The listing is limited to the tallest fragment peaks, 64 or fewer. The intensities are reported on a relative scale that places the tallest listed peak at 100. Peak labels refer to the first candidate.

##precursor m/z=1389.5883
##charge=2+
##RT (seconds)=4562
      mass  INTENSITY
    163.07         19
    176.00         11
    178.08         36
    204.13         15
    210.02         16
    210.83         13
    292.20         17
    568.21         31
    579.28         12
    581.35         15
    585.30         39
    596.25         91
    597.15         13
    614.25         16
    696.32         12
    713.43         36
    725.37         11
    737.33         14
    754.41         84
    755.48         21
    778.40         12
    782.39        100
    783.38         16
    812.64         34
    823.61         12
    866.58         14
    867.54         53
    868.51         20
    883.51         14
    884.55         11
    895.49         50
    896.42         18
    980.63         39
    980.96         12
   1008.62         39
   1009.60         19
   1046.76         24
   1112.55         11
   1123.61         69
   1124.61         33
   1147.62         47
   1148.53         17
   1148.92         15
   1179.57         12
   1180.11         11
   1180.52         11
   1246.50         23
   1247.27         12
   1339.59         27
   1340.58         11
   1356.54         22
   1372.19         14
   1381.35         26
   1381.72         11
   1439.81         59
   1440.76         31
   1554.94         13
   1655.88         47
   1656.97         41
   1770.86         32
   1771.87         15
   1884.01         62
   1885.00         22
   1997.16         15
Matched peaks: y4 585.30 | y5 713.43 | y6 812.64 | y7 883.51 | y8 1046.76 | y9 1147.62 | y11 1439.81 | y12 1554.94 | y13 1655.88 | y14 1770.86 | y15 1884.01 | y16 1997.16 | b5 596.25 | b6 782.39 | b7 895.49 | b8 1008.62 | b9 1123.61 | b11 1339.59 | y5-NH3 696.32 | y7-NH3 866.58 | y18-H2O^2 1180.11 | b5-NH3 579.28 | a6 754.41 | a8 980.63 | b5 iso1 597.15 | b6 iso1 783.38 | b7 iso1 896.42 | b8 iso1 1009.60 | b9 iso1 1124.61 | y9 iso1 1148.53 | b11 iso1 1340.58 | y11 iso1 1440.76 | y13 iso1 1656.97 | y14 iso1 1771.87 | y15 iso1 1885.00
Peptide: GNDDH(+57.02)WIIDTDYETYAVQYSC(+57.02)R, 0.55; or GNDD(+57.02)HWIIDTDYETYAVQYSC(+57.02)R, 0.10; or (+57.02)-GNDDHWIIDTDYETYAVQYSC(+57.02)R, 0.05; or something unlisted, 0.30
Too few site-determining ions to place the modification firmly.
Observed mass: 2777.162 Da

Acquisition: For digestion, trypsin was used. Fragmentation was done with HCD. The fragment scans are low resolution (about ±0.5 m/z).